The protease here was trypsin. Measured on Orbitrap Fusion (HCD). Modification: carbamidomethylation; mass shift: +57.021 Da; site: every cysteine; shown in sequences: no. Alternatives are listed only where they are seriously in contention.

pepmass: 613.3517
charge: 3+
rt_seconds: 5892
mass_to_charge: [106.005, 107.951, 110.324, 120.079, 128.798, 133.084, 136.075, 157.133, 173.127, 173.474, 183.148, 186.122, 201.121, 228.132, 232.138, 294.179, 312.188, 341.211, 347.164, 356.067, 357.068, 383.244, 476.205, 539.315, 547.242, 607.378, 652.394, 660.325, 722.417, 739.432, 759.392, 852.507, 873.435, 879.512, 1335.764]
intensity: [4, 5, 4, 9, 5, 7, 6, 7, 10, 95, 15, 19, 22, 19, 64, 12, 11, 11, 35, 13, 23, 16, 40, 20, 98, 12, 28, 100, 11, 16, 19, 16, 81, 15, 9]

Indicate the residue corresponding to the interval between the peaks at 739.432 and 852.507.
A residue mass of 113.084, that of leucine or isoleucine (L/I), matches the observed gap of 113.075.

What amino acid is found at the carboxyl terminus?
Arginine, i.e. R.

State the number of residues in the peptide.
The peptide is 17 residues long.

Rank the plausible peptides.
LSPITINLINVLAEN(deam)GR
Probability correct: 99%

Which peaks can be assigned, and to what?
232.138 (y2) | 347.164 (y3) | 476.205 (y4) | 547.242 (y5) | 660.325 (y6) | 759.392 (y7) | 873.435 (y8) | 201.121 (b2) | 739.432 (b7) | 852.507 (b8) | 607.378 (b6-H2O) | 173.127 (a2) | 228.132 (IN internal) | 294.179 (PIT-H2O internal) | 312.188 (PIT internal) | 539.315 (PITIN internal) | 652.394 (PITINL internal)